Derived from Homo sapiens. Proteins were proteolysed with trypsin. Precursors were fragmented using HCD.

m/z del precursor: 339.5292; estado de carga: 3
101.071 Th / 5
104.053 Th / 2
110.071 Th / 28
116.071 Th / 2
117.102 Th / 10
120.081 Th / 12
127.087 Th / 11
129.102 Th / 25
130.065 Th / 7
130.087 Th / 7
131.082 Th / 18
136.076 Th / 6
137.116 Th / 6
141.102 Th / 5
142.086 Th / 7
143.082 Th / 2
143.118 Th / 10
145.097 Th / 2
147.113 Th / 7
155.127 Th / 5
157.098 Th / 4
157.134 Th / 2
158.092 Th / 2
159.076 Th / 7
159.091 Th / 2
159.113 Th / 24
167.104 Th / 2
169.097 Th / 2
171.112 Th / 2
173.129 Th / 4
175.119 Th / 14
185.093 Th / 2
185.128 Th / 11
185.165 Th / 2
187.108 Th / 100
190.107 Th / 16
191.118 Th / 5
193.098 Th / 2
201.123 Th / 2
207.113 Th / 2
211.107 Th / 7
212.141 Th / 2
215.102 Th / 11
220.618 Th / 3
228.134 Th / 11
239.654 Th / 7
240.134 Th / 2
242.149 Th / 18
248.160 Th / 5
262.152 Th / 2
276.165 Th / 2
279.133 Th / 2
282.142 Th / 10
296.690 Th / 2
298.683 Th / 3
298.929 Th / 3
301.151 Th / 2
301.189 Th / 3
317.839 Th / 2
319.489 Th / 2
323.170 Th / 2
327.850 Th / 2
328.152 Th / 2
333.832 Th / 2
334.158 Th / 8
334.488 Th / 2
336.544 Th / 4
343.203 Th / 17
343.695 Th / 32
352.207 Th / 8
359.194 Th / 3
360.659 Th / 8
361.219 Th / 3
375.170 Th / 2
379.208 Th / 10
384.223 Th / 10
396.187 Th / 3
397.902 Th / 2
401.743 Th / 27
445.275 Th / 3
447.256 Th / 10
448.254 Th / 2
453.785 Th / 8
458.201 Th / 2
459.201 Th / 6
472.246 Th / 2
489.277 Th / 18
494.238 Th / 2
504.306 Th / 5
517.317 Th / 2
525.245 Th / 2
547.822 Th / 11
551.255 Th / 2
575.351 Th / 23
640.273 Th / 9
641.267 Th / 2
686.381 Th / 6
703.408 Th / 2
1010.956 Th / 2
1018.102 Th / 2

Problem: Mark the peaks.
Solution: 147.113 [y1], 248.160 [y2], 447.256 [y4], 575.351 [y5], 703.408 [y6], 352.207 [y6(2+)], 401.743 [y7(2+)], 301.189 [y8(3+)], 215.102 [b2], 129.102 [y1-H2O], 130.087 [y1-NH3], 116.071 [y2-NH3(2+)], 359.194 [y3-NH3], 686.381 [y6-NH3], 343.203 [y6-H2O(2+)], 343.695 [y6-NH3(2+)], 187.108 [a2], 301.151 [AQT internal], 101.071 [immonium Q]

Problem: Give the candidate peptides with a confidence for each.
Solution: DVVQKAQTK, probability 99%